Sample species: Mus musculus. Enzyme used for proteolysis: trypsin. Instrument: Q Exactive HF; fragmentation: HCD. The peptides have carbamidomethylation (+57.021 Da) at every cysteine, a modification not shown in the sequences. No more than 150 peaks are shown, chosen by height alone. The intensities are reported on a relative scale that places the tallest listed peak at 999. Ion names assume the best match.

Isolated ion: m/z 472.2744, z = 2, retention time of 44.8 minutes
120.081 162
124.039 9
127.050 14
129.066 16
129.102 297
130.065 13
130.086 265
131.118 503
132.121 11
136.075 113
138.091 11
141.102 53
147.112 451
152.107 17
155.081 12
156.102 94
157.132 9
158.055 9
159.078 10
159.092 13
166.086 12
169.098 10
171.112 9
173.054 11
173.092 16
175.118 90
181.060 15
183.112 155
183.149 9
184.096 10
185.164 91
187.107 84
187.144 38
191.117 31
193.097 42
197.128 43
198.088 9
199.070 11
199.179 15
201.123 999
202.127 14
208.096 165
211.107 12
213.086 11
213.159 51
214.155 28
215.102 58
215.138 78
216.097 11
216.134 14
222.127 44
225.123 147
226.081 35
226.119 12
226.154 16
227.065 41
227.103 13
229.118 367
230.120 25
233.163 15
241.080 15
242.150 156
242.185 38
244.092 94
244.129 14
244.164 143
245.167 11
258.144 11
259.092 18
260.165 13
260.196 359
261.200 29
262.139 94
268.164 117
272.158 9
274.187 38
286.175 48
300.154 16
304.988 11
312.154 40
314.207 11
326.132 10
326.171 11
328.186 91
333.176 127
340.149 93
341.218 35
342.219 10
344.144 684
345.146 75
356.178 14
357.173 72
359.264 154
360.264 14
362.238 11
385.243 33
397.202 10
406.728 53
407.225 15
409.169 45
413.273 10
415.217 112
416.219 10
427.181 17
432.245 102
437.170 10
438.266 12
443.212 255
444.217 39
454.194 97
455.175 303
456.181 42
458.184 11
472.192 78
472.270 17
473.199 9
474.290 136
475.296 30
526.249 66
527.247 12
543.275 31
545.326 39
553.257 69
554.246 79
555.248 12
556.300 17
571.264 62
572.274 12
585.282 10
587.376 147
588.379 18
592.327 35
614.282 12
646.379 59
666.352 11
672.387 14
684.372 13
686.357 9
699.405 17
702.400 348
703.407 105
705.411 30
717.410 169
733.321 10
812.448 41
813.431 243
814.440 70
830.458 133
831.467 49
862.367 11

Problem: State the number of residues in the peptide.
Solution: It has 8 residues.

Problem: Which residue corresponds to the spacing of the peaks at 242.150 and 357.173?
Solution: Spacing 115.023 -> aspartate (D), residue mass 115.027.

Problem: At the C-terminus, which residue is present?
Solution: Residue: lysine (K).

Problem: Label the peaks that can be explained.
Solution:
y_1	147.112
y_2	260.196
y_3	359.264
y_4	474.290
y_5	587.376
y_6	702.400
y_7	830.458
b_2	242.150
b_3	357.173
b_5	585.282
y_1-H2O	129.102
y_1-NH3	130.086
y_2-H2O	242.185
y_7-H2O	812.448
y_7-NH3	813.431
y_7-H2O(2+)	406.728
b_2-NH3	225.123
b_3-NH3	340.149
a_2	214.155
int(LDV)	328.186
int(DLD)	344.144
int(DLDV)	443.212
y_2 isotope	261.200
int(DLD) isotope	345.146
y_3 isotope	360.264
int(DLDV) isotope	444.217
y_4 isotope	475.296
y_5 isotope	588.379
y_6 isotope	703.407
y_7-NH3 isotope	814.440
y_7 isotope	831.467

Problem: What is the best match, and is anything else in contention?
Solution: LQDLDVIK, almost certain, 99%

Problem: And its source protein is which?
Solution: E3 ubiquitin-protein ligase HERC2 (Herc2, Q4U2R1), residues 655 to 662 (not unique: other genes encoding it, 1).

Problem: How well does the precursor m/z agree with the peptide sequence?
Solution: That is an error of -4.6 ppm, since the calculated m/z is 472.2766.

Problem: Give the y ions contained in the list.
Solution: y1, y2, y3, y4, y5, y6 and y7.